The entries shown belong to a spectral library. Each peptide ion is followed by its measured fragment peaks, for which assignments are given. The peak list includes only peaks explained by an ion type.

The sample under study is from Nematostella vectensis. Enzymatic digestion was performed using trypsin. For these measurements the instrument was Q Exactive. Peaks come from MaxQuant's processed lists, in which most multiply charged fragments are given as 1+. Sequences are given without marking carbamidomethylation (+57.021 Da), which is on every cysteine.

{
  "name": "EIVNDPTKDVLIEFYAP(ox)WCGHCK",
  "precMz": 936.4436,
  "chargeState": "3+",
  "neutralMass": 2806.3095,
  "productMz": [215.139,243.134,272.138,277.118,283.144,300.134,307.143,311.138,324.191,327.204,329.145,356.218,382.176,390.202,422.170,440.181,444.201,501.223,553.266,571.272,654.244,654.381,661.253,814.277,847.331,960.379,1012.495,1031.416,1083.567,1093.547,1111.560,1119.032,1194.481,1196.651,1206.631,1224.646,1319.714,1337.726,1341.547,1448.764,1452.590,1466.773,1470.590,1583.672,1613.838,1847.924],
  "I": [6,8,2,2,3,2,3,3,1,1,2,1,1,1,1,1,2,4,2,2,4,3,11,3,6,100,7,25,4,2,20,2,12,1,7,33,2,14,10,2,1,20,7,2,1,2],
  "ann": ["a2+","b2+","int(P(ox)W-CO)","int(EF)","int(FY-CO)","int(P(ox)W)","y2+","int(FY)","b3-H2O+","int(IVN)","int(VND)","int(LIE)","int(FYA)","int(IEF)","int(EFY-H2O)","int(EFY)","y3+","y4+","b5-H2O+","b5+","int(P(ox)WCGH)","int(PTKDVL)","y5+","int(P(ox)WCGHC)","y6+","y7+","b9+","y8+","a10+","b10-H2O+","b10+","y18++","y9+","a11+","b11-H2O+","b11+","b12-H2O+","b12+","y10+","b13-H2O+","y11-H2O+","b13+","y11+","y12+","b14+","b16+"]
}
Certainty: 0.90

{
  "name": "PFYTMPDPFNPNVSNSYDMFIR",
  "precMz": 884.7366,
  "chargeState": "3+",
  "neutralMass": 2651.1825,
  "productMz": [217.134,245.128,408.190,491.226,509.240,566.315,622.265,640.280,681.340,844.399,852.367,931.435,1045.475,1132.501,1231.594,1442.674],
  "I": [52,58,15,19,21,17,18,12,14,13,19,14,15,100,20,54],
  "ann": ["a2+","b2+","b3+","b4-H2O+","b4+","y4+","b5-H2O+","b5+","y5+","y6+","b7+","y7+","y8+","y9+","y10+","y12+"]
}
Certainty: 0.99